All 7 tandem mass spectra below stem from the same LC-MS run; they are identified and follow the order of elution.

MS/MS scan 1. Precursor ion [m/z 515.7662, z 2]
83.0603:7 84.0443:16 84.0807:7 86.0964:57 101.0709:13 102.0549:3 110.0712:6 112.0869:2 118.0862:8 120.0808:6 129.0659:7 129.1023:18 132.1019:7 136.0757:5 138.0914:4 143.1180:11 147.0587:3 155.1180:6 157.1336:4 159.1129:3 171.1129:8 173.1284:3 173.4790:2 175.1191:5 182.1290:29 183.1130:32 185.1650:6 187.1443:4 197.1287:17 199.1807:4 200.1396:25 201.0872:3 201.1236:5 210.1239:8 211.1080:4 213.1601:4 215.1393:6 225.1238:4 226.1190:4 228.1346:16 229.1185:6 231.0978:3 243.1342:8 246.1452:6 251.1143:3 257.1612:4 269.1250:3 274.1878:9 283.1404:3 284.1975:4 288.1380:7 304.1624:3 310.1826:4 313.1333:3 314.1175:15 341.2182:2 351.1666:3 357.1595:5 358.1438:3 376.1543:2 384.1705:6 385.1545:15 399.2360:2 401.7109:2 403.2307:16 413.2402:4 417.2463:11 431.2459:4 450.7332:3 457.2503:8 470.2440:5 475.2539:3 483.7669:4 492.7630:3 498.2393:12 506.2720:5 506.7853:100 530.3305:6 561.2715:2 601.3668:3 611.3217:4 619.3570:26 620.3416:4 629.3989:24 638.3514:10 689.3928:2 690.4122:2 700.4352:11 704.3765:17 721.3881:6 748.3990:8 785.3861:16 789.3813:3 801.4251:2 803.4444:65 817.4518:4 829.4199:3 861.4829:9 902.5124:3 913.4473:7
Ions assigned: 118.09 = y1, 246.15 = y2, 225.12 = b2, 638.35 = b6, 785.39 = b7, 913.45 = b8, 229.12 = y2-NH3, 376.15 = y3-NH3, 789.38 = y7-NH3, 620.34 = b6-H2O, 721.39 = b7-CH4SO, 84.04 = a1, 197.13 = a2, 483.77 = parent-CH4SO++, 84.08 = imm K-NH3, 86.10 = imm L/I, 101.07 = imm Q
Likeliest peptide: (pyro)-QIGDKIM(ox)QV (0.99)
Formula: C44H75N11O15S | Explained intensity: 20% | Taxon: Homo sapiens | Observed mass: 1029.518 Da
Apparently also in the isolation window: QVCAIIERV (2+, m/z 515.79): 228.13 = b2, 274.19 = y2, 403.23 = y3, 629.40 = y5, 700.44 = y6, 803.44 = y7, 902.51 = y8

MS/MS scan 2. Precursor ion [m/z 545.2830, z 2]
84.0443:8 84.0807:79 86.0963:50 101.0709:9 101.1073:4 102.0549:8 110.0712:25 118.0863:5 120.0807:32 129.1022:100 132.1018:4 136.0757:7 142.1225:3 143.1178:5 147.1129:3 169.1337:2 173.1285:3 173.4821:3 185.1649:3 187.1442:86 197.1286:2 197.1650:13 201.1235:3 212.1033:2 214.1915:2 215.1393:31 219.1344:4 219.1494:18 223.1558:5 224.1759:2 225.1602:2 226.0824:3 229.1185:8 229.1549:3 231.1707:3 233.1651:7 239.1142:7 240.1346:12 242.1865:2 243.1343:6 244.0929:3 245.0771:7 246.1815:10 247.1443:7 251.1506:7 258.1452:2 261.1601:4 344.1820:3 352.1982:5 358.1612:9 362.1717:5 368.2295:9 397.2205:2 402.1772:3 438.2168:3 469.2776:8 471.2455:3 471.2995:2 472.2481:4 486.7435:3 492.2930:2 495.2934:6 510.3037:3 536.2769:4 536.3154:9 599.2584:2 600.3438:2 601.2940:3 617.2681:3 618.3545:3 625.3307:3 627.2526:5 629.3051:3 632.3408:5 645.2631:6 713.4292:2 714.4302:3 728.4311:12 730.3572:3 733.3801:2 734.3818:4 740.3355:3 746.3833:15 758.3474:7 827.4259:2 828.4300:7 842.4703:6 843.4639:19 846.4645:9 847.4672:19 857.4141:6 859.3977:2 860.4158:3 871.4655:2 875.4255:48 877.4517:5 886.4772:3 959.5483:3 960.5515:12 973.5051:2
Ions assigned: 118.09 = y1, 231.17 = y2, 368.23 = y3, 469.28 = y4, 632.34 = y5, 746.38 = y6, 875.43 = y7, 438.22 = y7++, 215.14 = b2, 344.18 = b3, 859.40 = b7, 486.74 = b8++, 857.41 = y7-H2O, 197.13 = b2-H2O, 187.14 = a2, 536.28 = parent-H2O++, 352.20 = internal THL, 402.18 = internal YTH, 84.04 = imm E-H2O, 86.10 = imm L/I, 102.05 = imm E, 110.07 = imm H, 136.08 = imm Y
Likeliest peptide: TLENYTHLV (0.99)
Formula: C49H76N12O16 | Explained intensity: 36% | Taxon: Homo sapiens | Observed mass: 1088.551 Da

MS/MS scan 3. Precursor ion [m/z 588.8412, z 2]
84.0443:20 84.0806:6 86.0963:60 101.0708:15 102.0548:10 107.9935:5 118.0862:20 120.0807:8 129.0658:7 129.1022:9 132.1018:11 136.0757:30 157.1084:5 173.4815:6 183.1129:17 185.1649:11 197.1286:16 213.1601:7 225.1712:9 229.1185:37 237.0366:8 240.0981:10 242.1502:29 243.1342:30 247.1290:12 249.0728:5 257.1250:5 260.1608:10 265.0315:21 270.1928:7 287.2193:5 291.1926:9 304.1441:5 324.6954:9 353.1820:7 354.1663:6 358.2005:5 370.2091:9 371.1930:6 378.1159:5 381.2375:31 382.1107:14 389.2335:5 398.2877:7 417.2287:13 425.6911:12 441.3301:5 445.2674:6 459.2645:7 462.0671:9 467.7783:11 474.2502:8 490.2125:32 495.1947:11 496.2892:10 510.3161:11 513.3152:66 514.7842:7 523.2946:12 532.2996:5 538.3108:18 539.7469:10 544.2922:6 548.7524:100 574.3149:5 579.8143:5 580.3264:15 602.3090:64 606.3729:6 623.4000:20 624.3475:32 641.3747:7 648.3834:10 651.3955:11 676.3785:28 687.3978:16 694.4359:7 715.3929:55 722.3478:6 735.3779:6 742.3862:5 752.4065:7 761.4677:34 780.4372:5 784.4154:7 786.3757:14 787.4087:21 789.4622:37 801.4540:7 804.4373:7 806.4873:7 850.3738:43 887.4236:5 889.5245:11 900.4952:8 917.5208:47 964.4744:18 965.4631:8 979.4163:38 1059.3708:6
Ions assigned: 132.10 = y1, 260.16 = y2, 270.19 = b2, 398.29 = b3, 513.32 = b4, 676.38 = b5, 789.46 = b6, 917.52 = b7, 459.26 = b7++, 523.29 = b8++, 242.15 = y2-H2O, 243.13 = y2-NH3, 370.21 = y3-H2O, 371.19 = y3-NH3, 496.29 = b4-NH3, 900.50 = b7-NH3, 514.78 = b8-NH3++, 648.38 = a5, 761.47 = a6, 889.52 = a7, 580.33 = parent-NH3++, 84.04 = imm Q-NH3, 84.08 = imm K-NH3, 86.10 = imm L/I, 101.07 = imm Q, 136.08 = imm Y
Likeliest peptide: RLKDYIQQL (0.99)
Formula: C53H89N15O15 | Explained intensity: 34% | Taxon: Homo sapiens | Observed mass: 1175.668 Da

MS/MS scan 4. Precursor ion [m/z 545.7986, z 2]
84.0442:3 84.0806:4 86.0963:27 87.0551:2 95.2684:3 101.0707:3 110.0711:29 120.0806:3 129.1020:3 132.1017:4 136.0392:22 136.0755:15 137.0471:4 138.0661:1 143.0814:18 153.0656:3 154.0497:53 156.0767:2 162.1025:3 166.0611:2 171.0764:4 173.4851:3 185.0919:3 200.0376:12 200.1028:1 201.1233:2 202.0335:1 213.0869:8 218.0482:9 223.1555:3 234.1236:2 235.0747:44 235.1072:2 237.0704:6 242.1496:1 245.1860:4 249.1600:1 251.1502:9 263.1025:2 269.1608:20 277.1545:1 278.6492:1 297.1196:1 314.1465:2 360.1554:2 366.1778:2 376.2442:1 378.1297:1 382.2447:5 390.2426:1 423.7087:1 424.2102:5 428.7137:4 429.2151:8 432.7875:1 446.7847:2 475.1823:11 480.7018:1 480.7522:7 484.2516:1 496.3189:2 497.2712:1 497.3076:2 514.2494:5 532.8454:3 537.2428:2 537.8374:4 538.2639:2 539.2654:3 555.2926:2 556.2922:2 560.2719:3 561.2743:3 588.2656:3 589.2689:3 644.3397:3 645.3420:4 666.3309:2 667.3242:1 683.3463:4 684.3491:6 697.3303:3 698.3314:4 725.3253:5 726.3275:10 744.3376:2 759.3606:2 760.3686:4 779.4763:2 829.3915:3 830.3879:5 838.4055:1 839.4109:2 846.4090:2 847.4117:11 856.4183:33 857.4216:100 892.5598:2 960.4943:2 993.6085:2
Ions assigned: 132.10 = y1, 245.19 = y2, 242.15 = b2, 484.25 = b4, 555.29 = b5, 683.35 = b6, 846.41 = b7, 538.26 = b5-NH3, 101.07 = a1, 84.04 = imm Q-NH3, 86.10 = imm L/I, 87.06 = imm N, 136.08 = imm Y
Likeliest peptide: QIQNAQYLL (0.90)
Formula: C49H79N13O15 | Explained intensity: 11% | Taxon: Homo sapiens | Observed mass: 1089.583 Da
Apparently also in the isolation window: SM(ox)PDFDLHL (2+, m/z 545.75): 235.07 = b2, 269.16 = y2, 382.24 = y3, 497.27 = y4, 644.34 = y5, 856.42 = y7

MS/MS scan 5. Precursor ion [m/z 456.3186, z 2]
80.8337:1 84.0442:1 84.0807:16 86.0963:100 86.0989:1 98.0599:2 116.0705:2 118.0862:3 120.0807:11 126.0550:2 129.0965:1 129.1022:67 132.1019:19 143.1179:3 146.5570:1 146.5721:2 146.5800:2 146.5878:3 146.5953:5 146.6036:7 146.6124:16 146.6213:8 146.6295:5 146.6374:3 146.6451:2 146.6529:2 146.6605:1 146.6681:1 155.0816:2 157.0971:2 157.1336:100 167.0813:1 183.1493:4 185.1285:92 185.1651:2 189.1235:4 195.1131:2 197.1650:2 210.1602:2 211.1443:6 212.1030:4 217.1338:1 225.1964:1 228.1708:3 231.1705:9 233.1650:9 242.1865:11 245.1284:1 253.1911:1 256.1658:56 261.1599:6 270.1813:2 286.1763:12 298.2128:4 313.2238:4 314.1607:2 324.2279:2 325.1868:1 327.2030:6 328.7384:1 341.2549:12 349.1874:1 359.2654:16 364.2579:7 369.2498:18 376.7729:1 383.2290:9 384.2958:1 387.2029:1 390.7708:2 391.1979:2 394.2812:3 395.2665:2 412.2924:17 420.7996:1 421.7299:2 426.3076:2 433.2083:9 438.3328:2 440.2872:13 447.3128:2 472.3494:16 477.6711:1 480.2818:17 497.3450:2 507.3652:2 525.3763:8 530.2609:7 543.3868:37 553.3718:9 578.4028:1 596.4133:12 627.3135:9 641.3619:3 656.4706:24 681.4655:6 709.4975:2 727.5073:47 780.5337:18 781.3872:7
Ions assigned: 132.10 = y1, 231.17 = y2, 359.27 = y3, 472.35 = y4, 543.39 = y5, 656.47 = y6, 328.74 = y6++, 727.51 = y7, 364.26 = y7++, 420.80 = y8++, 185.13 = b2, 256.17 = b3, 369.25 = b4, 440.29 = b5, 553.37 = b6, 681.47 = b7, 780.53 = b8, 390.77 = b8++, 341.25 = y3-H2O, 157.13 = a2, 228.17 = a3, 412.29 = a5, 525.38 = a6, 447.31 = parent-H2O++, 242.19 = internal IK, 298.21 = internal LAL, 313.22 = internal AIK, 426.31 = internal LAIK, 84.08 = imm K-NH3, 86.10 = imm L/I
Likeliest peptide: ALALAIKVL (0.99)
Formula: C44H82N10O10 | Explained intensity: 67% | Taxon: Homo sapiens | Observed mass: 910.623 Da

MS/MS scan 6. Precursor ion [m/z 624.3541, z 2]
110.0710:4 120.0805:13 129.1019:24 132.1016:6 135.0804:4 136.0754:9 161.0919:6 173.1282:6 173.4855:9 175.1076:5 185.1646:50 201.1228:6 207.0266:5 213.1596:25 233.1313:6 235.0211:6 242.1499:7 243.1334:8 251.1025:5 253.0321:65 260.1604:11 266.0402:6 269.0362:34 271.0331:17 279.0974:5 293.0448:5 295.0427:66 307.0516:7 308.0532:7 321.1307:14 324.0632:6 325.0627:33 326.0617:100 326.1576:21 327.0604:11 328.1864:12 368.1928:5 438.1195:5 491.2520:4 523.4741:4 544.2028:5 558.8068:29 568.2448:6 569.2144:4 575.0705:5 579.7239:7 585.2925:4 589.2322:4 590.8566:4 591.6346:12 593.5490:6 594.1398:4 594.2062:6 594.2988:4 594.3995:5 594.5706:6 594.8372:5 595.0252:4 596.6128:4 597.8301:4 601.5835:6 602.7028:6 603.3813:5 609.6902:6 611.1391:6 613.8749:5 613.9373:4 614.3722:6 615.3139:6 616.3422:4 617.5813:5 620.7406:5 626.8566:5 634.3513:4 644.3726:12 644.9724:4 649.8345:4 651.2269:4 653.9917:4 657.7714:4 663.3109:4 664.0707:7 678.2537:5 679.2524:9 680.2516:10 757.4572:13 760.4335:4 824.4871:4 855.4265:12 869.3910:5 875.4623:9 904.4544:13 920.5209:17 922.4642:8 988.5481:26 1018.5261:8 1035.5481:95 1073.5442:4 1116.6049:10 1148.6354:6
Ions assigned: 132.10 = y1, 260.16 = y2, 644.37 = y5, 757.46 = y6, 920.52 = y7, 1035.55 = y8, 1148.64 = y9, 213.16 = b2, 328.19 = b3, 491.25 = b4, 760.43 = b6, 875.46 = b7, 988.55 = b8, 1116.60 = b9, 558.81 = b9++, 242.15 = y2-H2O, 243.13 = y2-NH3, 1018.53 = y8-NH3, 185.16 = a2, 136.08 = imm Y
Likeliest peptide: VIDYIRDLQL (0.99)
Formula: C57H94N14O17 | Explained intensity: 32% | Taxon: Homo sapiens | Observed mass: 1246.694 Da

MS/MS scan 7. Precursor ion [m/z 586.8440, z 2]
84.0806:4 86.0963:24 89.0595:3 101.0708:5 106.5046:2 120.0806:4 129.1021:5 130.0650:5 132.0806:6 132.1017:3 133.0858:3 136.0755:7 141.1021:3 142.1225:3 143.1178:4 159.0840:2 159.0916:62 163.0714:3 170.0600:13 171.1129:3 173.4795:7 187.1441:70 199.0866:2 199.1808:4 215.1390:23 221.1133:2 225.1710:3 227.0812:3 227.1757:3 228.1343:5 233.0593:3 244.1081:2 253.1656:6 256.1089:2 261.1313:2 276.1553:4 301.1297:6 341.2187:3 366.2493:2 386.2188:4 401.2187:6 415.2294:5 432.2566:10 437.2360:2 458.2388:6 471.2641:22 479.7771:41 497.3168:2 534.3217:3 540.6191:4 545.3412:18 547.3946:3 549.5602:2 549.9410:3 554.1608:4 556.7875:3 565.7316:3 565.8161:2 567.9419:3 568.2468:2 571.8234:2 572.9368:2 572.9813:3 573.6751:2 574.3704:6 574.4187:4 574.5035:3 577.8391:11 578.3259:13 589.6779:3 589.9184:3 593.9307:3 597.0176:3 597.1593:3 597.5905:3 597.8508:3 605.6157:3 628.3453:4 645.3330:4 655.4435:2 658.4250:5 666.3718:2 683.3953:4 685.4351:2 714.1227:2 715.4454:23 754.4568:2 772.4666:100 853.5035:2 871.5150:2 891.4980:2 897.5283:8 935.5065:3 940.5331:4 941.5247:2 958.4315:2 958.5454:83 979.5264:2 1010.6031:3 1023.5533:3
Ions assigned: 163.07 = y2, 276.16 = y3, 432.26 = y4, 545.34 = y5, 658.43 = y6, 715.45 = y7, 772.47 = y8, 958.55 = y9, 479.78 = y9++, 215.14 = b2, 401.22 = b3, 458.24 = b4, 628.35 = b6, 897.53 = b8, 534.32 = b10++, 415.23 = y4-NH3, 754.46 = y8-H2O, 940.53 = y9-H2O, 941.52 = y9-NH3, 471.26 = y9-NH3++, 187.14 = a2, 577.84 = parent-H2O++, 578.33 = parent-NH3++, 143.12 = internal GL-CO, 171.11 = internal GL, 199.18 = internal LL-CO, 227.18 = internal LL, 228.13 = internal GGL, 244.11 = internal WG, 301.13 = internal WGG, 341.22 = internal GGLL, 86.10 = imm L/I, 159.09 = imm W
Likeliest peptide: TLWGGLLRLGS (0.99)
Formula: C54H89N15O14 | Explained intensity: 73% | Taxon: Homo sapiens | Observed mass: 1171.673 Da

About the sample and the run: Taxonomy: Homo sapiens. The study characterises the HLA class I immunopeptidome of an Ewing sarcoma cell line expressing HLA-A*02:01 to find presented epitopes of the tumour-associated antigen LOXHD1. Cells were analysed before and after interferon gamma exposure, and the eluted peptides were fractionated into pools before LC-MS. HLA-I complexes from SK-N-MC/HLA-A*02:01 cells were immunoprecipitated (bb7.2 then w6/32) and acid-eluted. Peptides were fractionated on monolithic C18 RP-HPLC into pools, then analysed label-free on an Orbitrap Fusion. The sample: run type: fraction series; strain: SK-N-MC expressing HLA-A*02:01; material: cells; health: Ewing sarcoma; treatment: interferon gamma; dose: 100 IU/mL; time: 24 h; extract: HLA class I peptides (bb7.2 immunoprecipitation); fraction: 1. Enzyme field: none; sample not digested. Tandem mass spectra were obtained on Orbitrap Fusion by means of HCD fragmentation.